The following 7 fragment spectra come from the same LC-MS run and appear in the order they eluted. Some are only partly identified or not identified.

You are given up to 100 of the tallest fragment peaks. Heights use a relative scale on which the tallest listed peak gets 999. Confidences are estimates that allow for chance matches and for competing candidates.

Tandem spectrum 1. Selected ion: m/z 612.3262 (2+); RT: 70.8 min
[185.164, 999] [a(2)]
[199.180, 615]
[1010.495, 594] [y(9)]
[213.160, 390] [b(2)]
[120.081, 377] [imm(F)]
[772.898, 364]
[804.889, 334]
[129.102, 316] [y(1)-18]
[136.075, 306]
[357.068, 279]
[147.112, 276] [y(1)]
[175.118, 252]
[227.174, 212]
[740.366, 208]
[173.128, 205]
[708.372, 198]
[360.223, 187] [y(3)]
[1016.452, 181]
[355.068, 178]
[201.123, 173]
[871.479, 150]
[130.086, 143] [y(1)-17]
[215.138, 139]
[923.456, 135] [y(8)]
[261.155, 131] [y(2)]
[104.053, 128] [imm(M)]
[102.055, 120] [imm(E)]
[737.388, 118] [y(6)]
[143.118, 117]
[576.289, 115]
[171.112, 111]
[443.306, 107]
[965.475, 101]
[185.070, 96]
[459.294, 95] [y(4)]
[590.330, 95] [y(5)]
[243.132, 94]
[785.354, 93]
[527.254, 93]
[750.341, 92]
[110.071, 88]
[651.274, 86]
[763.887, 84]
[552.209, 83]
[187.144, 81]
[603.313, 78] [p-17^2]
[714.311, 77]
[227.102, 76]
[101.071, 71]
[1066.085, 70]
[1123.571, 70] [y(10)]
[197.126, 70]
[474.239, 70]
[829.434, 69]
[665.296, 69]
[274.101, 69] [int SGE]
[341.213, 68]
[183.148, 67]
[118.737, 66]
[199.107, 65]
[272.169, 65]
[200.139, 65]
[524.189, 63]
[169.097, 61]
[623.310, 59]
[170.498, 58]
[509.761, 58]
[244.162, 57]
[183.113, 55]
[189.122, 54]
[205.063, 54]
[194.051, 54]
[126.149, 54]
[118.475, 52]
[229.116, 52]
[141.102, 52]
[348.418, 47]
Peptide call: VLSGEFMVVNK isolated at M+1
Probability correct: 90%
Alternative assignments: none
Modified residues: none
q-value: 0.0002
Protein: Ribonucleoside-diphosphate reductase (AXG93_1629s1110, A0A176WEY5)
Stretches of unproven order: G4-E5

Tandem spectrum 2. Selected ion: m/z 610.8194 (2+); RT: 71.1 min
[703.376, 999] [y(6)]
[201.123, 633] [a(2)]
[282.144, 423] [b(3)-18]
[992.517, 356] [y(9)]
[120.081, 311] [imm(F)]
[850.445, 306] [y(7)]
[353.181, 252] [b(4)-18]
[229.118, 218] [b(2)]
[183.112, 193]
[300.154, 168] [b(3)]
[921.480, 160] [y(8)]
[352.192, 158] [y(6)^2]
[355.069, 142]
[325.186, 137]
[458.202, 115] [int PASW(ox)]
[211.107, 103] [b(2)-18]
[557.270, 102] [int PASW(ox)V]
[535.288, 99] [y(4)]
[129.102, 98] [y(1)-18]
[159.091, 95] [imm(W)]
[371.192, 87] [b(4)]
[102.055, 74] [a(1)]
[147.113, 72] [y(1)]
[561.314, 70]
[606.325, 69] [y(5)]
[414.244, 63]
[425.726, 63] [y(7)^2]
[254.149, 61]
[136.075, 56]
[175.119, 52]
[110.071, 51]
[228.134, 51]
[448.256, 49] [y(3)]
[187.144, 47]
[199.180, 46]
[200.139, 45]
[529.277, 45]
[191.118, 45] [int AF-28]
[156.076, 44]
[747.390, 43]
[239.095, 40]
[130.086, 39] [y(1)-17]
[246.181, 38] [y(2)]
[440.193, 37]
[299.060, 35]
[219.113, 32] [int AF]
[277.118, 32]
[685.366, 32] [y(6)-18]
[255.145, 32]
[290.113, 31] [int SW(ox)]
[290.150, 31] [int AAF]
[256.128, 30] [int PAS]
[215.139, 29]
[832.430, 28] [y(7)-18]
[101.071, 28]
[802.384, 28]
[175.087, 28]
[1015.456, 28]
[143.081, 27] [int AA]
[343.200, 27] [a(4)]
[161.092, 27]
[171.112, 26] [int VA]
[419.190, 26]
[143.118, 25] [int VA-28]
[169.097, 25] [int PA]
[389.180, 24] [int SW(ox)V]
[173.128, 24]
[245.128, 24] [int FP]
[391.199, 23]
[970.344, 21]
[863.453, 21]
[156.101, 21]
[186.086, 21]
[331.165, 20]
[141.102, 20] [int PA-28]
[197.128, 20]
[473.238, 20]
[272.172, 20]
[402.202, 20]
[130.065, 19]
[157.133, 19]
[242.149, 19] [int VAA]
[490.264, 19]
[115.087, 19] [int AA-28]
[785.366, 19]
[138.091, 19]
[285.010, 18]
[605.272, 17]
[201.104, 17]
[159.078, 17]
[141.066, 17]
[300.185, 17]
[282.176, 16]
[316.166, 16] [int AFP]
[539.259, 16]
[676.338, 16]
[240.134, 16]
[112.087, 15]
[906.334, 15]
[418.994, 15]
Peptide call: EVAAFPASW(ox)VK
Probability correct: 90%
Alternative assignments: none
Modified residues: oxidation on W9
Precursor error: +0.4 ppm
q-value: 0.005
Protein: Glycine cleavage system P protein (AXG93_1062s1130, A0A176W5Y8)
Stretches of unproven order: E1-V2

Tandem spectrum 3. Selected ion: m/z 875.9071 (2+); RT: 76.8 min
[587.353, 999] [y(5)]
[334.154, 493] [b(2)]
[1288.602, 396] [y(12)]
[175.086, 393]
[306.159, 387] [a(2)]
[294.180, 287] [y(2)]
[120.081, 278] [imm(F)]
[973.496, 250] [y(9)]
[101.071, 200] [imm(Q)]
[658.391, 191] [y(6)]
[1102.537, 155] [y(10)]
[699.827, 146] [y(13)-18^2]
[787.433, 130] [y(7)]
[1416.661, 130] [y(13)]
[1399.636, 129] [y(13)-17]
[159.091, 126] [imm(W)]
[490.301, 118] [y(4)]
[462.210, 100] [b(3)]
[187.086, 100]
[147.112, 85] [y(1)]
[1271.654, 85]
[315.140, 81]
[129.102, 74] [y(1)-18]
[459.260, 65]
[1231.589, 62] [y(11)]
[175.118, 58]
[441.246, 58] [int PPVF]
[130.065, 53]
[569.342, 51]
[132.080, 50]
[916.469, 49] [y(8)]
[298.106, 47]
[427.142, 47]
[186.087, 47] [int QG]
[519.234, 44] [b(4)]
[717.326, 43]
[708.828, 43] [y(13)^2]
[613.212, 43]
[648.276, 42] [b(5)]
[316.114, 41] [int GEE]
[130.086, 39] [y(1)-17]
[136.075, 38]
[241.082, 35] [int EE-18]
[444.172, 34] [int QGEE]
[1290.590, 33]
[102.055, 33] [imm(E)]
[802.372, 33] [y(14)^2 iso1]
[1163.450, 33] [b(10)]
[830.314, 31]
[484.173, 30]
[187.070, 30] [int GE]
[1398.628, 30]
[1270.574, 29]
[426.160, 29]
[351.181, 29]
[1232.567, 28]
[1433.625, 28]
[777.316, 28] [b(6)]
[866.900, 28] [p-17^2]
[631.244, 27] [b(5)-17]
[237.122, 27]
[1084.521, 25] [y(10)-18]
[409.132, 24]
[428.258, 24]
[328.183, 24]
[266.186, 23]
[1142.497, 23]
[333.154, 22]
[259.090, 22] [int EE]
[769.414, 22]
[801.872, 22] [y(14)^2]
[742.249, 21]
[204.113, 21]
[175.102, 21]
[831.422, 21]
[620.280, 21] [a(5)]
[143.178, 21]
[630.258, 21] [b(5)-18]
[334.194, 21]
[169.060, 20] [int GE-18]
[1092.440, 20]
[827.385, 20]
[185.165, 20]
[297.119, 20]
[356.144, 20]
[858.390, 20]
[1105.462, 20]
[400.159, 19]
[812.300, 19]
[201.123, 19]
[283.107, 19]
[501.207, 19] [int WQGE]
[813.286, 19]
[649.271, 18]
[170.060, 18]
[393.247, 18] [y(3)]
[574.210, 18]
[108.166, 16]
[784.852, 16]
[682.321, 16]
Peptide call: FWQGEEGEEAPPVFK isolated at M+1
Probability correct: 99%
Alternative assignments: none
Modified residues: none
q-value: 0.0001
Protein: MHD domain-containing protein (AXG93_1962s1760, A0A176WE10)
Stretches of unproven order: none

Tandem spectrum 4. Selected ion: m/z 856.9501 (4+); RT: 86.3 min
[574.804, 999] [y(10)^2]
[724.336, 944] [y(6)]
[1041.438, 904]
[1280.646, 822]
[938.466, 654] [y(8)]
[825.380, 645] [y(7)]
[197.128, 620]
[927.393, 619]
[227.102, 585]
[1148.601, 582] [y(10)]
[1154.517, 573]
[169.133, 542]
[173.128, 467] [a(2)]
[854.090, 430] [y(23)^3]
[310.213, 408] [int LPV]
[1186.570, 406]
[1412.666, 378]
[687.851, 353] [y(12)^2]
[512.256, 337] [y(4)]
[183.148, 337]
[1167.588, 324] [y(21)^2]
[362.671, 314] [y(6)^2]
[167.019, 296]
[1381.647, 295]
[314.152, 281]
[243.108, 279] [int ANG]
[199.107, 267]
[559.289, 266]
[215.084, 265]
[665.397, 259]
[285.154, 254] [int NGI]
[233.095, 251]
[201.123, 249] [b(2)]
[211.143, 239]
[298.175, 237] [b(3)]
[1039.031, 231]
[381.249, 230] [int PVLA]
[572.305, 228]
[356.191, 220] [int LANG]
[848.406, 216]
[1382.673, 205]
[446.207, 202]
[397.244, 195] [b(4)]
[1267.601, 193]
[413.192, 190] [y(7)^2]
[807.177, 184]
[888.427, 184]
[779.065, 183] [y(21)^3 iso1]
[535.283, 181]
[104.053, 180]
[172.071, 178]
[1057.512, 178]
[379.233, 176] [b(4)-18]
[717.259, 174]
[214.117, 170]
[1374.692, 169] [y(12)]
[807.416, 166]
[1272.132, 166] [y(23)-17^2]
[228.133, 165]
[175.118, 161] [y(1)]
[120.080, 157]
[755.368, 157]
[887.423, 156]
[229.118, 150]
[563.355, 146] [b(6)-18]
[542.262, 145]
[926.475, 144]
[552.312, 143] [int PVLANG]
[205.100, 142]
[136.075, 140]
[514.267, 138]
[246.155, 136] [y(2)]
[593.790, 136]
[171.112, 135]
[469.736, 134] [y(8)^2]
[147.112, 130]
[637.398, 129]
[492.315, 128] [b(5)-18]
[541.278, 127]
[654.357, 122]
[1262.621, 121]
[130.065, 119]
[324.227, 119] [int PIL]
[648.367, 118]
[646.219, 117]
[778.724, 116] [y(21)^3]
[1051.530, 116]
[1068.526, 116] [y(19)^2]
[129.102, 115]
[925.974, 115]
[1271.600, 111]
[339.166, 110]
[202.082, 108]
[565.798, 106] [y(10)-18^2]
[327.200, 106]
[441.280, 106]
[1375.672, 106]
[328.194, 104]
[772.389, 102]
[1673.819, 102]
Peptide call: SLPVLANGIPEPTPIHN(deam)AVEPEPILTPDHEAR
Probability correct: 85%
Alternative assignments: none
Modified residues: deamidation on N17
Precursor error: +1.1 ppm
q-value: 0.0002
Protein: NTF2 domain-containing protein (AXG93_1593s1500, A0A176WNK1)
Stretches of unproven order: S1-L2, L5-I9, P10-E11, P12-T13, P14-E20, P21-E22, P23-I24, P27-D28, H29-E30

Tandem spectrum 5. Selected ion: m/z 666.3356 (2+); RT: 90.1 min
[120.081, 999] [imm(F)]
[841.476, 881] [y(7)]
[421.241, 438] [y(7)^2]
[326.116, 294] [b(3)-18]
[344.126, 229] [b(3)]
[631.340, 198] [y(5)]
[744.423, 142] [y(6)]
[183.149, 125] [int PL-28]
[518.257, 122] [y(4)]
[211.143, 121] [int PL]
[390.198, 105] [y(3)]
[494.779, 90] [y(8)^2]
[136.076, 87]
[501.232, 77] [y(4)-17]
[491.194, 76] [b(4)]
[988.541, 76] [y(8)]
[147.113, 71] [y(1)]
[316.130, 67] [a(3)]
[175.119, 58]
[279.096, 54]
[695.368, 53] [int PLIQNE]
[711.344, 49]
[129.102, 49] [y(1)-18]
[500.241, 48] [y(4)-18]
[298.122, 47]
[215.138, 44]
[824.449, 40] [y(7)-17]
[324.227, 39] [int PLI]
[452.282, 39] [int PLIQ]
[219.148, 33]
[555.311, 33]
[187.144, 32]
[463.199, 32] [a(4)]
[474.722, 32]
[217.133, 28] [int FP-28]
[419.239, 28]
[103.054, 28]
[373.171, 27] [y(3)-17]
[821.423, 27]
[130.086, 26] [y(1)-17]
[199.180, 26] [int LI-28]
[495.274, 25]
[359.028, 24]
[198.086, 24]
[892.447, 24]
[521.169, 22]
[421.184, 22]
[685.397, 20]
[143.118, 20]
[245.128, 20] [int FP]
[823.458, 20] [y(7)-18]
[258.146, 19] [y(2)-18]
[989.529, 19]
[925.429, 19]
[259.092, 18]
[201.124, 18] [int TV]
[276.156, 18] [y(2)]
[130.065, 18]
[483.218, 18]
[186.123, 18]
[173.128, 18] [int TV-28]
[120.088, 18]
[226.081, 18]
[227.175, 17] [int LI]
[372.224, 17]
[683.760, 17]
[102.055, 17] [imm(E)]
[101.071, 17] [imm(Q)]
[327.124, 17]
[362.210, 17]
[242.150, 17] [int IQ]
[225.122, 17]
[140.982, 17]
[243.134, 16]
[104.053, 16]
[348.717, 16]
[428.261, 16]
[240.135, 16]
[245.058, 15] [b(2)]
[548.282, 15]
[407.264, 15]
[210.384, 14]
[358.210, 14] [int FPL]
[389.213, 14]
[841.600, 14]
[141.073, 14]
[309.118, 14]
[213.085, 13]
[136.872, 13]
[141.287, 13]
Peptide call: C(pyrocam)TVFPLIQNEK
Probability correct: 75%
Alternative assignments: none

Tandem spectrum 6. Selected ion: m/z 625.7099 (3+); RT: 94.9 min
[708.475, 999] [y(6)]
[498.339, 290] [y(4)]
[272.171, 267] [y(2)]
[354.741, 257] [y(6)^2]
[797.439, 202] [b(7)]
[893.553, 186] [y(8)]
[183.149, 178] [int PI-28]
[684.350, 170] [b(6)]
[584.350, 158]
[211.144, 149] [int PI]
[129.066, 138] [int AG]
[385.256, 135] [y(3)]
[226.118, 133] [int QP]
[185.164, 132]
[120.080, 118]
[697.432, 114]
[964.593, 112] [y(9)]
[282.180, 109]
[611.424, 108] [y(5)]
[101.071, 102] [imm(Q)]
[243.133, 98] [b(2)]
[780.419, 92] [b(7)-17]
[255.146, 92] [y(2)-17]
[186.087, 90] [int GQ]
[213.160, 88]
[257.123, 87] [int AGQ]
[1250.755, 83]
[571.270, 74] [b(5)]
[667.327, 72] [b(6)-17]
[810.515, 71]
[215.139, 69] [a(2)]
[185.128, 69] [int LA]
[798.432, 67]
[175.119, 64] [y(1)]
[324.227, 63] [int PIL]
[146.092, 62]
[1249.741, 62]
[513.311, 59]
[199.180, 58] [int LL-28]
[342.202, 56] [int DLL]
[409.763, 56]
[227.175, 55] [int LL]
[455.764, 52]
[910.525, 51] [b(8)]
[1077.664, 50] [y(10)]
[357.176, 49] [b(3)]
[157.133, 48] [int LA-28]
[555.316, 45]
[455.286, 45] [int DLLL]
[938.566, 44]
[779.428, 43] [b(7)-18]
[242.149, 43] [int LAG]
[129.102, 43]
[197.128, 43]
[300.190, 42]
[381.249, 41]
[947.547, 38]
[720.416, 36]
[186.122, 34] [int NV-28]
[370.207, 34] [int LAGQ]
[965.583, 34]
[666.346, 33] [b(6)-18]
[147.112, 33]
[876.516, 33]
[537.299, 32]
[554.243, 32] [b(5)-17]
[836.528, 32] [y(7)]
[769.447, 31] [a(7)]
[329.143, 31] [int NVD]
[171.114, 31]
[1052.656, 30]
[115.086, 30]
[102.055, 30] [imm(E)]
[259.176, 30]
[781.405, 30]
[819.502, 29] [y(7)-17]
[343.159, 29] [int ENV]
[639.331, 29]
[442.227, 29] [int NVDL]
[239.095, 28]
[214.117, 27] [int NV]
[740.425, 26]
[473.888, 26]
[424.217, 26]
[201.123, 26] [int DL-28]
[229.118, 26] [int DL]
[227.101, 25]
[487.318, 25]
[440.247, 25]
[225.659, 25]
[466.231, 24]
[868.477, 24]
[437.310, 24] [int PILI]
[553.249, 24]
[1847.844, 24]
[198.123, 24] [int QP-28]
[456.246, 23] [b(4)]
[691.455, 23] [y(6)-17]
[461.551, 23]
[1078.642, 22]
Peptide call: IENVDLLLAGQPILIPR isolated at M+1
Probability correct: 99%
Alternative assignments: none
Modified residues: none
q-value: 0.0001
Stretches of unproven order: I1-E2

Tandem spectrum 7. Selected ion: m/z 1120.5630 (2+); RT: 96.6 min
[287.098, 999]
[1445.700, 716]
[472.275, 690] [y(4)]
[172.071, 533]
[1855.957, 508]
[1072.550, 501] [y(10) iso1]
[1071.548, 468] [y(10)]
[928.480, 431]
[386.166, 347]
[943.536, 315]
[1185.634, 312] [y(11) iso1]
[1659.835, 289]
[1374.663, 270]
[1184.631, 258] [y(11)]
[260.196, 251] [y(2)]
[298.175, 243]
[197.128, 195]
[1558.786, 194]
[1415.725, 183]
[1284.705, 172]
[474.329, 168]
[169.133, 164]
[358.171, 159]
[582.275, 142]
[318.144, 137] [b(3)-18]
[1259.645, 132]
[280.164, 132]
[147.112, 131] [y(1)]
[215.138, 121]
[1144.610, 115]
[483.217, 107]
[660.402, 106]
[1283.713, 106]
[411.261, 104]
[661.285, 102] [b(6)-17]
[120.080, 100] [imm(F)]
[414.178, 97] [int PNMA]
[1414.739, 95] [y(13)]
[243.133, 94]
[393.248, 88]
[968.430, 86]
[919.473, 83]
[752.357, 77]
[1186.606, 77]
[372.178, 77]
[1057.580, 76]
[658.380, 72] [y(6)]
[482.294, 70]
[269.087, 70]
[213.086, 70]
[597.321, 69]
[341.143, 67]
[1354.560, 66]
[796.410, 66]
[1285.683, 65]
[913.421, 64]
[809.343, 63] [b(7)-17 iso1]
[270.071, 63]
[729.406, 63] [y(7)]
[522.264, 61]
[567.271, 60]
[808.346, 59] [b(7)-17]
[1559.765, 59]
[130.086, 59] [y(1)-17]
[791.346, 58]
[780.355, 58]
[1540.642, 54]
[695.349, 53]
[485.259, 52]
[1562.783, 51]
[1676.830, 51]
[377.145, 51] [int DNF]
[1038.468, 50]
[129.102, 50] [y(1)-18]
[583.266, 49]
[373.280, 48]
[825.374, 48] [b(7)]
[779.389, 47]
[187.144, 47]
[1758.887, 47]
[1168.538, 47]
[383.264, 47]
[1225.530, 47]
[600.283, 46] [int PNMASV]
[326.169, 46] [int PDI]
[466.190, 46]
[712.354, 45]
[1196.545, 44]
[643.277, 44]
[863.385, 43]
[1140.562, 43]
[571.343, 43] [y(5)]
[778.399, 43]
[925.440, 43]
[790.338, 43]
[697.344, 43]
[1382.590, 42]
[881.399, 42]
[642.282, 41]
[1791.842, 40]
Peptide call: FSTLDNFMVLPNMASVPDIK isolated at M+1
Probability correct: 98%
Alternative assignments: none
Modified residues: none
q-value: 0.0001
Stretches of unproven order: F1-F7, M8-V9, P11-M13, P17-D18

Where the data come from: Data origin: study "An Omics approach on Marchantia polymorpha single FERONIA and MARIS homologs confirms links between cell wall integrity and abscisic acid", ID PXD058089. Biological source: Marchantia polymorpha. Sample conditions: run type: fraction series; material: thallus with rhizoids; pooled conditions: Tak-1, Tak-2, Mpfer-1, Mpmri-1; extract: strong cation exchange fractionation; fraction: SCX fraction 7. The proteins underwent trypsin digestion. These are HCD spectra acquired on Q Exactive Plus.